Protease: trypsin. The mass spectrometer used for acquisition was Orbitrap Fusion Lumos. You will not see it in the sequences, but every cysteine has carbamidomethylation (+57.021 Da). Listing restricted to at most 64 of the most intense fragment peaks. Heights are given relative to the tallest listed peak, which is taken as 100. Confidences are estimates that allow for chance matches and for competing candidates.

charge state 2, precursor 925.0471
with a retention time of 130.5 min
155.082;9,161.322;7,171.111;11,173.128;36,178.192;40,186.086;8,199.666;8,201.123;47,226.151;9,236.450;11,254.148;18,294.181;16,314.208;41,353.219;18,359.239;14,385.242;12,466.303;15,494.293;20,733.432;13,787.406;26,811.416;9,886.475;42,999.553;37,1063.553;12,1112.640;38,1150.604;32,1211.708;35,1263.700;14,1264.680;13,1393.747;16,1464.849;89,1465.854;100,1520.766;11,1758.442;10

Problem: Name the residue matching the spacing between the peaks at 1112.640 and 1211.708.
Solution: The gap equals 99.068 and corresponds to valine (V), which has a residue mass of 99.068.

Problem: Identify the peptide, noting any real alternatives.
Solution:
- TVLAPGVVLIVQQGDLAR | confident

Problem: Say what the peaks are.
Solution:
359.24 y3
787.41 y7
886.48 y8
999.55 y9
1112.64 y10
1211.71 y11
1464.85 y14
201.12 b2
314.21 b3
385.24 b4
173.13 a2
155.08 int. PG
186.09 int. QG
254.15 int. PGV
353.22 int. PGVV
466.30 int. PGVVL
1465.85 y14 iso1

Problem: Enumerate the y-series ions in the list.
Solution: y3, y7, y8, y9, y10, y11 and y14.

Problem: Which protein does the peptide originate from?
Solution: Protein mono-ADP-ribosyltransferase PARP14 (PARP14, Q460N5), residues 796 to 813.

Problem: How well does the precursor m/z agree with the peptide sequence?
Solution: The expected m/z is 925.0489, making the error -2.0 ppm.